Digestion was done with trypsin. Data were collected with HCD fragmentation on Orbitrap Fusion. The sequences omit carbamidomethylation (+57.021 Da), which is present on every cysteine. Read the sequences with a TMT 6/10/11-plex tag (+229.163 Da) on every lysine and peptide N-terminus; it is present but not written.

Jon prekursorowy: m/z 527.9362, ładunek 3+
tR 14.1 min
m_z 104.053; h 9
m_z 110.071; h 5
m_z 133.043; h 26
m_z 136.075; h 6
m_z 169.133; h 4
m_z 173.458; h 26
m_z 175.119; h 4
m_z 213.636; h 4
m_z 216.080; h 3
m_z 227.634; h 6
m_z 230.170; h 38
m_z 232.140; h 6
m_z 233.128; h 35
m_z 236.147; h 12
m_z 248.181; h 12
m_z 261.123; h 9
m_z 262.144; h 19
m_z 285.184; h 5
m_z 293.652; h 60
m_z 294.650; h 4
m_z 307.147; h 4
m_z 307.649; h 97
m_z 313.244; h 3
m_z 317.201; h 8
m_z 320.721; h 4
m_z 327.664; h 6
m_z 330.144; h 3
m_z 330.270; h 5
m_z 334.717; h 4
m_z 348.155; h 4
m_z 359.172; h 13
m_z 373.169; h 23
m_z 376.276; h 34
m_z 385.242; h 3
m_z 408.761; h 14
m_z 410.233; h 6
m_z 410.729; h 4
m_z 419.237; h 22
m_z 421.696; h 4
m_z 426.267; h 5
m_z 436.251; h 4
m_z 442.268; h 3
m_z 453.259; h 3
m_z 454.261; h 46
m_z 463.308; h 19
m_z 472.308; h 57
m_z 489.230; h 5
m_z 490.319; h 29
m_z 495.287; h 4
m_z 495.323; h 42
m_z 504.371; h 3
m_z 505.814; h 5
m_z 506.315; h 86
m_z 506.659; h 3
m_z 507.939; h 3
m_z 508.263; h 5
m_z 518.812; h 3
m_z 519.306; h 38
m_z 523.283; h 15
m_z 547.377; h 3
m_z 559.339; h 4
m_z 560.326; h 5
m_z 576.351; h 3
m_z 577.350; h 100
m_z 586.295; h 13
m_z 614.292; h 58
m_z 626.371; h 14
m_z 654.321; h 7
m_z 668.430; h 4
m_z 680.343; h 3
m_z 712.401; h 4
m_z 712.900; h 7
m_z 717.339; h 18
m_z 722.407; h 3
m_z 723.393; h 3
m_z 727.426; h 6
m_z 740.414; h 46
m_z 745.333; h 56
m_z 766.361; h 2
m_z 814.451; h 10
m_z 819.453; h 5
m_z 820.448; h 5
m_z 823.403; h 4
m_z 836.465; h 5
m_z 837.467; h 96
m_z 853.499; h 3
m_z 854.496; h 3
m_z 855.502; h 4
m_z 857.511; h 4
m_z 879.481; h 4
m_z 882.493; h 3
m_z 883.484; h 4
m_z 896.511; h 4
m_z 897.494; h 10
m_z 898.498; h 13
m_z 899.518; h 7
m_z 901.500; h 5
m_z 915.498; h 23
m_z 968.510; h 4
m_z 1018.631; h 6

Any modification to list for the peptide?
None to report.

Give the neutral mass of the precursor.
1580.787 Da. Working: subtract the proton mass 1.00728 from the m/z, then multiply by 3.

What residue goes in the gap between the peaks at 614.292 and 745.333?
The gap comes to 131.041. The residue that fits is methionine (M), residue mass 131.040.

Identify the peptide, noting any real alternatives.
SHCMPYSNK - 99%

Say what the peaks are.
577.350 y3
307.649 b3++
837.467 y5
614.292 b3
472.308 y2-H2O
745.333 b4
740.414 y4
454.261 b2
230.170 intact tag
233.128 int PY-CO
376.276 y1
490.319 y2
133.043 immonium C(cam)
373.169 b4++
419.237 y5++
717.339 a4
586.295 a3
261.123 int PY
104.053 immonium M
317.201 b1
136.075 immonium Y
410.233 y5-H2O++
227.634 b2++
426.267 a2
110.071 immonium H
819.453 y5-H2O
560.326 y3-NH3
348.155 int PYS
968.510 y6
436.251 b2-H2O
421.696 b5++
559.339 y3-H2O
723.393 y4-NH3
722.407 y4-H2O
330.144 int PYS-H2O

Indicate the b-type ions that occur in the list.
b1, b2, b3, b4 and b5.

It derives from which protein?
Tripartite motif-containing protein 42 (TRIM42, Q8IWZ5), residues 194 to 202.

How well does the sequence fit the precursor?
Error +1.4 ppm vs. calculated m/z 527.9354.

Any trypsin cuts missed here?
None were missed.